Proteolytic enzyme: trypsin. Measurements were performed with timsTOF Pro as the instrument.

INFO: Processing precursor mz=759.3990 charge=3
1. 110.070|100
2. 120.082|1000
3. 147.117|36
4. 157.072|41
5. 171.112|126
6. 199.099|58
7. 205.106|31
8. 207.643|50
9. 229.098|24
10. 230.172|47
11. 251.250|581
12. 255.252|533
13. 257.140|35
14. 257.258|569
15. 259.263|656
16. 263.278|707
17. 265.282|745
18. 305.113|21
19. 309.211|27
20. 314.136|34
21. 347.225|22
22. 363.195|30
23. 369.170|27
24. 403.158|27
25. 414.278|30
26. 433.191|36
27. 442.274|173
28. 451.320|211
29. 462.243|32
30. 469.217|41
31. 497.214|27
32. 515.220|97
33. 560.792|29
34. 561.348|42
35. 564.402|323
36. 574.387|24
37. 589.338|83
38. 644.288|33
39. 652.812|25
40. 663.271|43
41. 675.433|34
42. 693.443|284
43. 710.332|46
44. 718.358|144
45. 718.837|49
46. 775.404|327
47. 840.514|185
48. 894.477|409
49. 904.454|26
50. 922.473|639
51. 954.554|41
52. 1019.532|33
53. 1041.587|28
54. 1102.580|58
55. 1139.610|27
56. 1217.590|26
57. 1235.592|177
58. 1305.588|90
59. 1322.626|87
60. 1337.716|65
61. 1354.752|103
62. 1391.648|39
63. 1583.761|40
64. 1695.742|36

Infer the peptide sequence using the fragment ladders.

The neutral mass of the precursor (m/z 759.3990, 3+) is 2275.175 Da.

y series | from C-terminus | start H2O + H+ (19.018):
y1 451.320: +432.302 = K(+304.21)
y2 564.402: +113.082 = L/I
y3 693.443: +129.041 = E
y4 840.514: +147.071 = F
y5 954.554: +114.040 = N
y6 1041.587: +87.033 = S
From the end of the y ladder to the whole peptide (MH+): 1234.60 = an unresolved gap

For the b series, read from the N-terminus and start from a proton (1.007):
b1 442.274: +441.267 = H with the terminal +304.21
b2 589.338: +147.064 = F
b 775.404: +186.066 = a gap consistent with W, or A + D, or E + G
b 922.473: +147.069 = F
b 1019.532: +97.059 = P
b 1235.592: +216.060 = a gap consistent with D + T, or E + S
b 1322.626: +87.034 = S

That gives [TMTpro]-HF<gap 186.066>FP<gap 216.060>SNFELK[TMTpro]; these steps do not settle the rest. L is written for L/I.

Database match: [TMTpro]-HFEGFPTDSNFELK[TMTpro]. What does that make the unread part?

186.066 = EG (calculated 186.064)
216.060 = TD (calculated 216.075)
Whole peptide: calculated 2275.177 Da, measured 2275.175.

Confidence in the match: firm, 99%
Explained peaks: 110.070 imm H; 120.082 imm F; 314.136 int. PTD; 347.225 y3++; 414.278 a1; 442.274 b1; 451.320 y1; 560.792 b7++; 561.348 a2; 564.402 y2; 589.338 b2; 652.812 b9-H2O++; 675.433 y3-H2O; 693.443 y3; 710.332 b10-NH3++; 718.837 b10++; 775.404 b4; 840.514 y4; 894.477 a5; 904.454 b5-H2O; 922.473 b5; 954.554 y5; 1019.532 b6; 1041.587 y6; 1102.580 b7-H2O; 1217.590 b8-H2O; 1235.592 b8; 1322.626 b9; 1583.761 b11; 1695.742 b12-NH3